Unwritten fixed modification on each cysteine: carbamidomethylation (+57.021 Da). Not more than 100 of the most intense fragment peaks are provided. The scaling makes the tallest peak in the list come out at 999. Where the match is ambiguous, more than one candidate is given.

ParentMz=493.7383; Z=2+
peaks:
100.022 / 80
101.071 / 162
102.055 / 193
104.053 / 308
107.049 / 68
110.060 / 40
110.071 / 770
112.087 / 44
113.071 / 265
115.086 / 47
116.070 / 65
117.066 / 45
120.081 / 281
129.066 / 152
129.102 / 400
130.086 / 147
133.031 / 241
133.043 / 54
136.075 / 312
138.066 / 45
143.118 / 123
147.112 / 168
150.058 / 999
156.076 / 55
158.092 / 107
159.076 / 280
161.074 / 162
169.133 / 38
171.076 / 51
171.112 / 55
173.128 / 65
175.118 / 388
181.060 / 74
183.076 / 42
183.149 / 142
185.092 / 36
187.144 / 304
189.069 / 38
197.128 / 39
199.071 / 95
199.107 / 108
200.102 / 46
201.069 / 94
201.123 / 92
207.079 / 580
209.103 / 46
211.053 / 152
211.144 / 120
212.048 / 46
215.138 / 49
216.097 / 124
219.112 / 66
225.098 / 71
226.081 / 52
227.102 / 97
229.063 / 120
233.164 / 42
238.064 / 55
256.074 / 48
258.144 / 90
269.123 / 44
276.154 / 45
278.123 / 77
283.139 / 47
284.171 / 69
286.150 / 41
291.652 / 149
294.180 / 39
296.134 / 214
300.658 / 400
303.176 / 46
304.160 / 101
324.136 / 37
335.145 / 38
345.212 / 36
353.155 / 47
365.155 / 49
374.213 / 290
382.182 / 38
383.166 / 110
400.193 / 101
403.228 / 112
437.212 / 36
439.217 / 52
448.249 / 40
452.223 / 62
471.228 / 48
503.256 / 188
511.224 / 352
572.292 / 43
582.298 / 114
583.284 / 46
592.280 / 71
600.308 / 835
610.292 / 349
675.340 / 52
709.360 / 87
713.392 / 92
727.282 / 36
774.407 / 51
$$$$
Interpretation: SAHSQVVAGM
Chance of being right: 99%
Modifications: none
Precursor mass error: -3.1 ppm
Matched intensity: 34%
Neutral mass: 985.462 Da
Specificity: one end was not made by the enzyme
Stretches of unproven order: S1-A2
Peaks accounted for: 150.06 y1, 207.08 y2, 159.08 b2, 296.13 b3, 383.17 b4, 511.22 b5, 610.29 b6, 709.36 b7, 189.07 y2-H2O, 278.12 b3-H2O, 365.16 b4-H2O, 592.28 b6-H2O, 582.30 a6, 335.15 internal HSQ-H2O, 353.16 internal HSQ, 452.22 internal HSQV, 101.07 imm(Q), 104.05 imm(M), 110.07 imm(H)

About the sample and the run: Derived from Rattus norvegicus. The sample: method: nanoLC-MS/MS, data-dependent acquisition, label-free. Enzyme: trypsin.